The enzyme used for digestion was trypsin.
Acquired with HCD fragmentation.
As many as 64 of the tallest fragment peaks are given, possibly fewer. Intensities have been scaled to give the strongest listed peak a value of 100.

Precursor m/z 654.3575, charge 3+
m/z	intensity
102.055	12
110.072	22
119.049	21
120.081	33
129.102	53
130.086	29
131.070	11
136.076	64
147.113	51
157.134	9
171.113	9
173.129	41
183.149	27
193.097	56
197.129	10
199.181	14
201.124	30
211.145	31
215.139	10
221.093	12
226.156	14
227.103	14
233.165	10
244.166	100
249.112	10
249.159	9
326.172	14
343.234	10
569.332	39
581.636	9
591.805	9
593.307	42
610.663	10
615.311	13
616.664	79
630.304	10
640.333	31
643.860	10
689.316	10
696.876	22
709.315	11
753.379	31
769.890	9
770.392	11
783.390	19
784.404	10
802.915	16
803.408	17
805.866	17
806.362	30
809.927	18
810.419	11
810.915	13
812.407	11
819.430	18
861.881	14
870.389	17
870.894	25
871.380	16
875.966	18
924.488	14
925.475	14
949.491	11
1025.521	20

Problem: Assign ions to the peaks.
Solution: 102.06: imm E, 110.07: imm H, 120.08: imm F, 129.10: y1-H2O, 130.09: y1-NH3, 147.11: y1, 183.15: a2, 211.15: b2, 226.16: y2-H2O, 244.17: y2, 326.17: int PEV, 343.23: y3, 569.33: y5, 616.66: y16^3, 696.88: b12^2, 769.89: y13^2, 770.39: y13^2 13C, 809.93: b14^2, 810.42: y14-H2O^2, 810.92: y14-NH3^2, 812.41: y7, 819.43: y14^2, 875.97: y15^2, 924.49: y16^2

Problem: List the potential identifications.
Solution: IPLVFRGHTQQDPEVPK, 99%